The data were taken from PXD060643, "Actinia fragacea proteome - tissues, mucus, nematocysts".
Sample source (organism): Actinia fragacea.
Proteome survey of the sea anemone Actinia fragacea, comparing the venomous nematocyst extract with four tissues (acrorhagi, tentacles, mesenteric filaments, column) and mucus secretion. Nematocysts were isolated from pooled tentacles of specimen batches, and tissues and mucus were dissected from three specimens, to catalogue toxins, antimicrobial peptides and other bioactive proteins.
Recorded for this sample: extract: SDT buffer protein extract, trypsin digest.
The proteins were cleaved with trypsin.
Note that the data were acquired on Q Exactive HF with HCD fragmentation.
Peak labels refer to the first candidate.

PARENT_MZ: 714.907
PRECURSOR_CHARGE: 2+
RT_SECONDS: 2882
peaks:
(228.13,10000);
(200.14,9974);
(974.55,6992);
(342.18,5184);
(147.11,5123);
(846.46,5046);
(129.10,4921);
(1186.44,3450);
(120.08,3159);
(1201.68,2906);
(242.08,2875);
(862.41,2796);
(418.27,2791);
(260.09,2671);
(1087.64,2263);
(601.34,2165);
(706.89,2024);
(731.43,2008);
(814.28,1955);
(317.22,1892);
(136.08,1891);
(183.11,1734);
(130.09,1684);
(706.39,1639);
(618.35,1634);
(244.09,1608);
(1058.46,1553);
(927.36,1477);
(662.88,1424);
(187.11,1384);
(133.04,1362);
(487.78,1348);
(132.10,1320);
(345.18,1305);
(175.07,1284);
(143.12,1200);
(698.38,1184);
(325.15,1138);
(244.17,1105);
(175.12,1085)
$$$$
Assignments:
y1 +K 147.11
y3 +GL 317.22
y4 +T 418.27
y6 +AE 618.35
y7 +L 731.43
y8 +D 846.46
y9 +K 974.55
y9++ 487.78
y10 +I 1087.64
y11 +N 1201.68
y11++ 601.34
b2 +NL 228.13
b3 +N 342.18
b6 +IKD 698.38
y1-H2O 129.10
y1-NH3 130.09
b3-NH3 325.15
a2 200.14
p-NH3++ 706.39
p-NH3++ 13C 706.89
Likeliest peptide: NLNIKDLAETGLK - 99%
Modified residues: none
Elemental formula: C62H109N17O21
Backbone bonds with an ion: 9 of 12
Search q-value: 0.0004
Observed mass: 1427.799 Da
Order not shown by the fragments: N1-L2, A8-E9, G11-L12